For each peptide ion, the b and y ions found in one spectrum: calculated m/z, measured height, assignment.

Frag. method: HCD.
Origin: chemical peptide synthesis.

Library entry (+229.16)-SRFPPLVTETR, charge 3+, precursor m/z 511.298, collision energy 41
[175.119:56] (y1)
[237.155:90] (b2++)
[276.167:100] (y2)
[310.690:8] (b3++)
[317.202:7] (b1)
[359.216:21] (b4++)
[405.209:6] (y3)
[407.742:30] (b5++)
[408.235:14] (y7++)
[456.761:9] (y8++)
[464.284:40] (b6++)
[473.303:13] (b2)
[506.257:34] (y4)
[513.819:27] (b7++)
[564.342:20] (b8++)
[605.325:42] (y5)
[620.372:7] (b3)
[628.864:16] (b9++)
[679.388:6] (b10++)
[718.409:27] (y6)
[814.477:2] (b5)
[815.462:56] (y7)
[912.515:42] (y8)
[927.561:12] (b6)
[1026.630:4] (b7)
[1059.583:9] (y9)
[1127.677:2] (b8)

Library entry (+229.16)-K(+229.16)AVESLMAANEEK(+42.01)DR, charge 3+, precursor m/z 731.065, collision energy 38
[175.119:53] (y1)
[290.146:6] (y2)
[294.218:11] (b1++)
[329.736:27] (b2++)
[379.270:32] (b3++)
[443.792:68] (b4++)
[460.251:22] (y3)
[487.308:100] (b5++)
[543.850:87] (b6++)
[587.428:7] (b1)
[589.294:22] (y4)
[609.370:44] (b7++)
[644.889:36] (b8++)
[658.465:5] (b2)
[680.407:13] (b9++)
[718.337:12] (y5)
[737.429:5] (b10++)
[757.534:4] (b3)
[801.950:3] (b11++)
[832.380:20] (y6)
[886.576:7] (b4)
[903.417:23] (y7)
[973.608:12] (b5)
[974.454:37] (y8)
[1009.037:9] (b14++)
[1086.692:8] (b6)
[1105.494:23] (y9)
[1217.733:4] (b7)
[1305.610:8] (y11)

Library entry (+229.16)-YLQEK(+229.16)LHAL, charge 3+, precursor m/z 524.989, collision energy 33
[132.102:2] (y1)
[203.139:6] (y2)
[340.198:11] (y3)
[393.234:2] (b1)
[453.282:2] (y4)
[506.318:6] (b2)
[560.842:50] (b5++)
[617.384:100] (b6++)
[634.376:4] (b3)
[685.913:11] (b7++)
[763.419:2] (b4)

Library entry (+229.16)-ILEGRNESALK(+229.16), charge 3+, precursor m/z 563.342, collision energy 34
[245.184:2] (y2++)
[343.254:29] (b1)
[376.276:52] (y1)
[399.755:25] (b5++)
[456.338:18] (b2)
[456.777:8] (b6++)
[489.360:36] (y2)
[521.298:28] (b7++)
[552.322:100] (y8++)
[560.397:29] (y3)
[564.814:8] (b8++)
[585.381:53] (b3)
[600.333:8] (b9++)
[616.843:6] (y9++)
[642.402:9] (b4)
[647.429:42] (y4)
[656.875:6] (b10++)
[673.385:26] (y10++)
[776.472:5] (y5)
[890.514:9] (y6)

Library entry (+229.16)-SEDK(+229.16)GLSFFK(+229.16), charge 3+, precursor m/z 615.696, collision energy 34
[317.202:16] (b1)
[376.276:45] (y1)
[446.245:20] (b2)
[459.768:12] (b4++)
[488.279:24] (b5++)
[523.344:43] (y2)
[544.821:27] (b6++)
[561.272:100] (b3)
[588.337:38] (b7++)
[642.908:77] (y7++)
[661.871:23] (b8++)
[670.413:30] (y3)
[700.421:16] (y8++)
[735.406:19] (b9++)
[757.445:53] (y4)
[764.942:10] (y9++)
[870.529:12] (y5)
[918.530:4] (b4)
[927.550:31] (y6)
[975.551:8] (b5)
[1088.635:5] (b6)
[1175.667:6] (b7)
[1322.736:6] (b8)

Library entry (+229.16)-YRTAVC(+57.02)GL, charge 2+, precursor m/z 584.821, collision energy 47
[132.102:100] (y1)
[189.123:57] (y2)
[349.154:57] (y3)
[361.213:54] (b4++)
[393.234:73] (b1)
[410.748:19] (b5++)
[490.763:14] (b6++)
[519.274:19] (b7++)
[650.382:16] (b3)
[721.419:32] (b4)
[820.488:11] (b5)

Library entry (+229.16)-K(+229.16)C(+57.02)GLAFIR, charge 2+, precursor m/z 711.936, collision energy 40
[175.119:92] (y1)
[288.203:10] (y2)
[435.271:8] (y3)
[459.286:50] (b4++)
[494.804:100] (b5++)
[506.309:9] (y4)
[568.339:54] (b6++)
[587.428:18] (b1)
[619.393:3] (y5)
[624.881:18] (b7++)
[676.414:14] (y6)
[747.459:5] (b2)
[804.480:13] (b3)
[836.445:20] (y7)
[917.564:29] (b4)
[988.601:35] (b5)
[1135.670:22] (b6)

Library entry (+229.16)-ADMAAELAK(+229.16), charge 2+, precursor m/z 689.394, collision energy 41
[301.207:23] (b1)
[376.276:40] (y1)
[416.234:100] (b2)
[447.313:28] (y2)
[547.275:31] (b3)
[560.397:22] (y3)
[618.312:40] (b4)
[760.477:15] (y5)
[818.392:43] (b6)
[831.514:11] (y6)
[931.476:17] (b7)
[962.554:10] (y7)
[1002.513:8] (b8)
[1077.581:5] (y8)

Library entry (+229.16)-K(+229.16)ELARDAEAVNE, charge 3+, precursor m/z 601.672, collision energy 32
[148.060:43] (y1)
[262.103:74] (y2)
[294.218:7] (b1++)
[358.739:17] (b2++)
[361.172:3] (y3)
[415.281:7] (b3++)
[450.800:1] (b4++)
[528.850:3] (b5++)
[586.364:24] (b6++)
[621.882:4] (b7++)
[686.403:60] (b8++)
[716.471:1] (b2)
[721.922:100] (b9++)
[771.456:53] (b10++)
[828.478:14] (b11++)
[974.454:1] (y9)